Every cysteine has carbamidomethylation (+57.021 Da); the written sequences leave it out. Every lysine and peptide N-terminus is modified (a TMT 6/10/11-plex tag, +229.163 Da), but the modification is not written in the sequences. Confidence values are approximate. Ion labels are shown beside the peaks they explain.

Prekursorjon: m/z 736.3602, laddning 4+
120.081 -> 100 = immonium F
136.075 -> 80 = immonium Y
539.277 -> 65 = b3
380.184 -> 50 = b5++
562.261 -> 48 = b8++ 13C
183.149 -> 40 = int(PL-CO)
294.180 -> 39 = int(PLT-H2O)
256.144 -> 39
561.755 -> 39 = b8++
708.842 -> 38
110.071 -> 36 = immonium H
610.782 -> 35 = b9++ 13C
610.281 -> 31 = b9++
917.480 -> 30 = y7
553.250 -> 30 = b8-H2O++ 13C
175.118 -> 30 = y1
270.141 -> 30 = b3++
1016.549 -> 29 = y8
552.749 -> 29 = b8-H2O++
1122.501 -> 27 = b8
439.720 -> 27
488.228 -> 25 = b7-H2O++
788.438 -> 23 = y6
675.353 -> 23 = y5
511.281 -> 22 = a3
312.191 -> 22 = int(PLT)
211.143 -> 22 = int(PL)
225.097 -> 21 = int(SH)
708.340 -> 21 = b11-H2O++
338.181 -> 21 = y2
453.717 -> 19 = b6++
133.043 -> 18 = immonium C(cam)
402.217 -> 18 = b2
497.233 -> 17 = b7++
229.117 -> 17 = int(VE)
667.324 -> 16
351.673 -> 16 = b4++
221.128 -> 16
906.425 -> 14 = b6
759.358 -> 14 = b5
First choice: DGHYGFSEPLTFCSVVELISHYR (99%)
Mods: only the fixed ones; Chemical formula: C131[13C]4H197N32[15N]O39S; Bond coverage: 14 of 22; Source protein: Phosphatidylinositol 3-kinase regulatory subunit beta (Pik3r2, O08908); Neutral mass: 2941.412 Da

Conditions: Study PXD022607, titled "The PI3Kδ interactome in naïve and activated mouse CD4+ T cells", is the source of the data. The sample was taken from Mus musculus. Affinity purification of biotin-tagged PI3K p110δ from primary mouse CD4+ T cells, compared with control purifications from BirA-only mice, identifies the p110δ interactome. Purifications from unstimulated and TCR-stimulated cells were compared, and the interactome of naïve CD4+ T cells was compared with that of IL-2-expanded T cell blasts. Three independent experiments were TMT10plex-labelled and pooled. Recorded for this sample: material: CD4+ T cell blasts; extract: streptavidin affinity purification; mixed: p110δ-AviTag vs control pull-down, unstimulated vs TCR-stimulated. The protease here was trypsin. MS instrument: Q Exactive Plus | fragmentation: HCD.